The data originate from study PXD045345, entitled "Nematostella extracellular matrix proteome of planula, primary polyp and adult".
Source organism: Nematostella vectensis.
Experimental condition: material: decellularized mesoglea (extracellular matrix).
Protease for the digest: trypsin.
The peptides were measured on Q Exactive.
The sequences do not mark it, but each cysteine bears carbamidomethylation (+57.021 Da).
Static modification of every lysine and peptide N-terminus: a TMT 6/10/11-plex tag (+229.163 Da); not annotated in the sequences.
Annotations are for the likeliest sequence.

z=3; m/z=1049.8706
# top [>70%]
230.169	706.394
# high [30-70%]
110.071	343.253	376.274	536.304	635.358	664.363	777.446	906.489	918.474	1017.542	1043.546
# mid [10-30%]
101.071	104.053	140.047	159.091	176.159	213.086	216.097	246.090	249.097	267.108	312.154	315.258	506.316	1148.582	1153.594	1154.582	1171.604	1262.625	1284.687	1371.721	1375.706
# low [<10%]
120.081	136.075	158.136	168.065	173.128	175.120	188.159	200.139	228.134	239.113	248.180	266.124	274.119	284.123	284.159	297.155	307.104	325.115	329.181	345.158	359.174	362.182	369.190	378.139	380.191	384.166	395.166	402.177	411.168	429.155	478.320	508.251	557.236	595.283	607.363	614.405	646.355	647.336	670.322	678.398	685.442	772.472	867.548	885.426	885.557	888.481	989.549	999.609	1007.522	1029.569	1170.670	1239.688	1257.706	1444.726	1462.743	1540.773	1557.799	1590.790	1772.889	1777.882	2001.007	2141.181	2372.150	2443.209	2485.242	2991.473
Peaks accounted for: {"101.071": "immonium Q", "104.053": "immonium M", "110.071": "immonium H", "136.075": "immonium Y", "159.091": "immonium W", "200.139": "internal NL-CO", "213.086": "internal PD", "216.097": "internal SQ", "228.134": "internal NL", "230.169": "whole tag", "239.113": "internal HE-CO", "246.090": "internal MN", "249.097": "internal HE-H2O", "266.124": "internal QH", "267.108": "internal HE", "274.119": "internal WS", "284.123": "internal APD", "312.154": "internal PDV", "315.258": "a1", "329.181": "internal LSQ", "343.253": "b1", "345.158": "internal VMN", "359.174": "internal MNL", "362.182": "internal HEI-H2O", "376.274": "y1", "380.191": "internal HEI", "384.166": "internal SQW-H2O", "395.166": "internal QHE", "402.177": "internal SQW", "478.320": "a2", "506.316": "b2", "508.251": "internal LQHE", "536.304": "y2", "557.236": "internal PDVMN", "607.363": "a3", "635.358": "b3", "646.355": "y3-H2O", "647.336": "y3-NH3", "664.363": "y3", "670.322": "internal PDVMNL", "678.398": "a4", "706.394": "b4", "777.446": "y4", "888.481": "y5-H2O", "906.489": "y5", "918.474": "b6", "989.549": "a7", "1017.542": "b7", "1043.546": "y6", "1148.582": "b8", "1153.594": "y7-H2O", "1154.582": "y7-NH3", "1171.604": "y7", "1262.625": "b9", "1284.687": "y8", "1371.721": "y9", "1375.706": "b10", "1444.726": "b11-H2O", "1462.743": "b11", "1540.773": "y10-NH3", "1557.799": "y10", "1590.790": "b12", "1772.889": "y12"}
Putative IDs:
1) IYEAPDVMNLSQWSLQHEIQCK (0.99)
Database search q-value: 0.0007; Organism: Nematostella vectensis; Residues the ladder does not order: P5-D6